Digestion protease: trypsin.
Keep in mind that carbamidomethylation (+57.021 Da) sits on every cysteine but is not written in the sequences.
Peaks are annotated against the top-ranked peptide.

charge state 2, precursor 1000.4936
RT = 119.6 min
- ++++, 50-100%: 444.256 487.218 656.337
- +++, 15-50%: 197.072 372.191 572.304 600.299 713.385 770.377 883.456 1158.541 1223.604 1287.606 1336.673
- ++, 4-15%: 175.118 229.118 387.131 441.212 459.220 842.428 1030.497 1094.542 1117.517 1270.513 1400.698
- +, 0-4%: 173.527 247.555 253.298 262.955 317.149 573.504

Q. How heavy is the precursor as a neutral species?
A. 1998.973 Da. Working: subtract the proton mass 1.00728 from the m/z, then multiply by 2.

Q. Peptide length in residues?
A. 17 residues long.

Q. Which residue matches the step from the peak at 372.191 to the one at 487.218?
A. The peaks are 115.027 apart, matching aspartate (D) with residue mass 115.027.

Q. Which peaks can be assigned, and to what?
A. 175.118 [y1], 229.118 [LD internal], 372.191 [b3], 444.256 [y4], 459.220 [a4], 487.218 [b4], 572.304 [a5], 600.299 [b5], 656.337 [y6], 713.385 [b6], 770.377 [y7], 842.428 [b7], 883.456 [y8], 1030.497 [y9], 1117.517 [b9], 1158.541 [y10], 1223.604 [y11-CH4SO], 1287.606 [y11], 1400.698 [y12]

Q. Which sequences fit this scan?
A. [Gln->pyro-Glu]-QFLDIIEQM[Oxidation]LNPDPTAR [99%]

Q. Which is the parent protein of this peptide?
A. Protein kinase domain-containing protein (SMACR_04121, A0A8S8ZJT8), residues 567 to 583.

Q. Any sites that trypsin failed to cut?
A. No, none.

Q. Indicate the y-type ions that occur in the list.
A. y1, y4, y6, y7, y8, y9, y10, y11 and y12.